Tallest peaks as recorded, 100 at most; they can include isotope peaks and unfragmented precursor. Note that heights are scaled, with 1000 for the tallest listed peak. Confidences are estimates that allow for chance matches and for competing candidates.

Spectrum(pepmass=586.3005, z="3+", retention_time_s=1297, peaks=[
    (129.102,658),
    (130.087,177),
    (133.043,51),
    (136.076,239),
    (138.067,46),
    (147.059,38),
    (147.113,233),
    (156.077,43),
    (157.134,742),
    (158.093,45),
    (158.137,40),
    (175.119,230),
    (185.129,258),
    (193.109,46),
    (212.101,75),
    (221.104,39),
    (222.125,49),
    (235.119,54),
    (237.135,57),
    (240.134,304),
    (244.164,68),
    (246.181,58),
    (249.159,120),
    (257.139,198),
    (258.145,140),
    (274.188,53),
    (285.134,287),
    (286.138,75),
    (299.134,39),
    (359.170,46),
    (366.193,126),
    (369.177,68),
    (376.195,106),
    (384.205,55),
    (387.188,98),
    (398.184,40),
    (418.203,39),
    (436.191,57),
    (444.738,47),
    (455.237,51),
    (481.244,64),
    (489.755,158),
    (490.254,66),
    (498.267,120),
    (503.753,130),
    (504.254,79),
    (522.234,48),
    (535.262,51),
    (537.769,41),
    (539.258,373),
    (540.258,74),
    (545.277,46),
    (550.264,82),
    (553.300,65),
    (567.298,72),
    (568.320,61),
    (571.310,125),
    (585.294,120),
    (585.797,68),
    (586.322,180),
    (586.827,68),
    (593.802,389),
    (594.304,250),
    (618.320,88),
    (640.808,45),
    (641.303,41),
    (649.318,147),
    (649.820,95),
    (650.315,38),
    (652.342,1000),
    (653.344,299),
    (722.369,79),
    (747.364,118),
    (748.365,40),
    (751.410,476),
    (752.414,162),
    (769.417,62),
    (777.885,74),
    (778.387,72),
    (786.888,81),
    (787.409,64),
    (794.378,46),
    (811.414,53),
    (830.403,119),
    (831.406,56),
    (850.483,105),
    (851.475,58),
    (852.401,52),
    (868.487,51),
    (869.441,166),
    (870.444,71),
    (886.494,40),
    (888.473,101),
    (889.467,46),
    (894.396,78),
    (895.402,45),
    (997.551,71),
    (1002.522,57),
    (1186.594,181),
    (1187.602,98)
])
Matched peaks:
- Y immonium, 136.076
- a2+, 157.134
- y1-NH3+, 158.093
- a2+ M+1, 158.137
- y1+, 175.119
- b2+, 185.129
- internal-HV, 237.135
- internal-EK-H2O, 240.134
- internal-EK, 258.145
- internal-PSN, 299.134
- y3-NH3+, 359.170
- internal-EKE-H2O, 369.177
- y3+, 376.195
- internal-EKE, 387.188
- internal-PSNH, 436.191
- y7++, 444.738
- b9++, 503.753
- b9++ M+1, 504.254
- y4-NH3+, 522.234
- internal-PSNHV, 535.262
- y4+, 539.258
- y4+ M+1, 540.258
- y9++, 545.277
- b5-H2O+, 553.300
- b5+, 571.310
- y10++, 593.802
- y10++ M+1, 594.304
- y11-H2O++, 649.318
- y11-H2O++ M+1, 649.820
- y5+, 652.342
- y5+ M+1, 653.344
- y12++, 722.369
- y6+, 751.410
- y6+ M+1, 752.414
- y13-H2O++, 777.885
- y13-H2O++ M+1, 778.387
- y13++, 786.888
- b8-NH3+, 852.401
- b8+, 869.441
- b8+ M+1, 870.444
- y7+, 888.473
- y8+, 1002.522
- y10+, 1186.594
- y10+ M+1, 1187.602
Proposed sequence: AIEKEPSNHVLYSNR
Estimated confidence: good
Mods: none; Formula: C76H121N23O25; Error: -6.1 ppm; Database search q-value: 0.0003; Precursor neutral mass: 1755.880 Da; Order not fixed by the main ion series: A1-I2, K4-E5, S13-N14

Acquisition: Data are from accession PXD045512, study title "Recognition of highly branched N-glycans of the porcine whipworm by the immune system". Taxon: Trichuris suis. Digested with trypsin. The instrument in this experiment was Q Exactive.